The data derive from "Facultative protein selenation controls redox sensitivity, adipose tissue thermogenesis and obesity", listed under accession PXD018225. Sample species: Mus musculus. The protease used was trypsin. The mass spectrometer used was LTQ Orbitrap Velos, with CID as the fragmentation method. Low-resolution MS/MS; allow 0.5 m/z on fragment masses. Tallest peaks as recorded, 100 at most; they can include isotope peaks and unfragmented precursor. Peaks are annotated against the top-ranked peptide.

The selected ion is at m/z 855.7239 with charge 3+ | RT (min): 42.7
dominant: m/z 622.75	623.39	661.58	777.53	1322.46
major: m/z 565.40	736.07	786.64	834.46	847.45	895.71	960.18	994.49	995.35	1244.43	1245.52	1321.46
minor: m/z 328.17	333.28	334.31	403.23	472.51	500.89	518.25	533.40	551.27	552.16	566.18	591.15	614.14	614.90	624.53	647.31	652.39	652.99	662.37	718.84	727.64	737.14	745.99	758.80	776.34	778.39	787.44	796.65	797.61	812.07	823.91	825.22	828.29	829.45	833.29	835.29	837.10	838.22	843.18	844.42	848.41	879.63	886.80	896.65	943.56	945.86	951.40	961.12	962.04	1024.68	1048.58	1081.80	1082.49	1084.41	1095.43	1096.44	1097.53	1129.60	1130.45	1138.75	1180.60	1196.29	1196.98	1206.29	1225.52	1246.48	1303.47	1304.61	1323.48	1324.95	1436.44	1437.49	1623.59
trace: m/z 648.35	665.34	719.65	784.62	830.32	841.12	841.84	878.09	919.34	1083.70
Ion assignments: 403.23 (y3 +IDR); 518.25 (y4 +D); 647.31 (y5 +E); 776.34 (y6 +E); 847.45 (y7 +A); 994.49 (y8 +F); 1095.43 (y9 +T); 1321.46 (y11 +PE); 661.58 (y11++); 1436.44 (y12 +D); 718.84 (y12++); 812.07 (y14++ +GE); 551.27 (b3 +(+229.16)-HLA); 665.34 (b4 +N); 333.28 (b4++); 943.56 (b6 +MM(+15.99)); 472.51 (b6++); 500.89 (b7++ +G); 565.40 (b8++ +E); 1244.43 (b9 +D); 622.75 (b9++); 736.07 (b11++ +PE); 786.64 (b12++ +T); 895.71 (b14++ +FA); 960.18 (b15++ +E); 1024.68 (b16++ +E); 1081.80 (b17++ +D); 1138.75 (b18++ +I); 1196.29 (b19++ +D); 652.39 (y11-H2O++); 533.40 (b3-H2O); 777.53 (b12-H2O++); 1129.60 (b8 or b18-H2O++); 848.41 (y7 isotope); 1096.44 (y9 isotope); 1245.52 (b9 isotope); 1437.49 (y12 isotope)
Proposed sequence: (+229.16)-HLANMM(+15.99)GEDPETFAEEDIDR
Confidence: good
Next best: (+229.16)-HLANM(+15.99)MGEDPETFAEEDIDR (speculative)
The site of the modification is ambiguous.
Formula: C104[13C]4H166N27[15N]O40S2; Calculated mass: 2564.1362 Da; Explained intensity: 58%; Backbone bonds with an ion: 15 of 19; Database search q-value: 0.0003; Protein match: Small ribosomal subunit protein uS9m (Mrps9, Q9D7N3); Position in protein: 87-106; Precursor neutral mass: 2564.150 Da